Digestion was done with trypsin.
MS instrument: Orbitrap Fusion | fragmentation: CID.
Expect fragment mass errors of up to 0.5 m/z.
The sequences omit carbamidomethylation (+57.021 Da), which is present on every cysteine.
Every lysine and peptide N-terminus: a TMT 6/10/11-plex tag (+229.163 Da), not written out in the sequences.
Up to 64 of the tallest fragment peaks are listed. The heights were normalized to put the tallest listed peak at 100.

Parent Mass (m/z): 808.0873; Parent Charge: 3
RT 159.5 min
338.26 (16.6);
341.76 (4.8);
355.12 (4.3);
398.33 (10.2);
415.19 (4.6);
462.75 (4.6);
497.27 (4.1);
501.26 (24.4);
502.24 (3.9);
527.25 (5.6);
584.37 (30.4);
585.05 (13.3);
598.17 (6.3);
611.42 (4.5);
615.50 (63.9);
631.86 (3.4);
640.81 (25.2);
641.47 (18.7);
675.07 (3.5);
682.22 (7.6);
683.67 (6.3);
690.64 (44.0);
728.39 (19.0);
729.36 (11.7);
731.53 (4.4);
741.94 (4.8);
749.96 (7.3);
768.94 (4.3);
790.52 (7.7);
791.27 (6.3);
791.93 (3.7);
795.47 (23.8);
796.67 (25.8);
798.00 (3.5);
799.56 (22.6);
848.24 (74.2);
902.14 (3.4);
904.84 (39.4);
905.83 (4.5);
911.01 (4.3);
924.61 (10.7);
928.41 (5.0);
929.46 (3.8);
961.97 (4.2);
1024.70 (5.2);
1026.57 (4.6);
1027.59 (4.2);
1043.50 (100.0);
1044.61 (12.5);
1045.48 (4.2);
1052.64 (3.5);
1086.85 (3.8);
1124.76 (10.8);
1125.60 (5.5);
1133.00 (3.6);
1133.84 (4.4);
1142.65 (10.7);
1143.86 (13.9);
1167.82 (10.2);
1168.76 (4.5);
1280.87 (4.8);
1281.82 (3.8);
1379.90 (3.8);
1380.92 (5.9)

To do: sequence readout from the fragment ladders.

With a charge of 3+, the precursor at m/z 808.0873 amounts to 2421.240 Da as a neutral molecule.

Series: y; read from: C-terminus; start: water plus a proton (19.018):
y2 338.26: +319.24 = a gap (could be R + Y, in either order)
y3 501.26: +163.00 = Y
y4 615.50: +114.24 = N
y5 728.39: +112.89 = L/I
y6 799.56: +71.17 = A
y7 928.41: +128.85 = E
y8 1043.50: +115.09 = D
y9 1142.65: +99.15 = V
Interval from the last y ion to the full peptide (MH+): 1279.60 = a stretch that the mass alone does not identify

The b ladder begins at 1.007 (a proton) and is read from the N-terminus:
b2 398.33: +397.32 = a gap (could be A + P, after taking off the terminal +229.16, in either order)
b3 497.27: +98.94 = V
b4 611.42: +114.15 = N
b6 795.47: +184.05 = a gap (could be A + L/I, or P + S, in either order)
b7 924.61: +129.14 = E
b8 1052.64: +128.03 = Q
b9 1167.82: +115.18 = D
b10 1280.87: +113.05 = L/I
b11 1379.90: +99.03 = V

The steps fix [397.32 Da]VN[184.05 Da]EQDLVDEALNY[319.24 Da], where a mass stands for residues that they leave open. Mass does not tell L from I, so L stands for either.

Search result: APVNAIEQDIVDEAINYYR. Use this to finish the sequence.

- [+229.1629]-AP: calculated 397.253, observed 397.32
- AI: calculated 184.121, observed 184.05
- YR: calculated 319.164, observed 319.24
The whole peptide comes to 2421.238 Da, against 2421.240 measured.

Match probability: 0.99
Annotated peaks: 338.26 -> y2, 398.33 -> b2, 497.27 -> b3, 501.26 -> y3, 502.24 -> y3 13C, 584.37 -> b9^2, 611.42 -> b4, 615.50 -> y4, 640.81 -> b10^2, 690.64 -> b11^2, 728.39 -> y5, 729.36 -> y5 13C, 749.96 -> y12^2, 795.47 -> b6, 799.56 -> y6, 848.24 -> b14^2, 904.84 -> b15^2, 924.61 -> b7, 928.41 -> y7, 1024.70 -> a8, 1026.57 -> y8-NH3, 1043.50 -> y8, 1044.61 -> y8 13C, 1052.64 -> b8, 1124.76 -> b18^2, 1142.65 -> y9, 1167.82 -> b9, 1168.76 -> b9 13C, 1280.87 -> b10, 1281.82 -> b10 13C, 1379.90 -> b11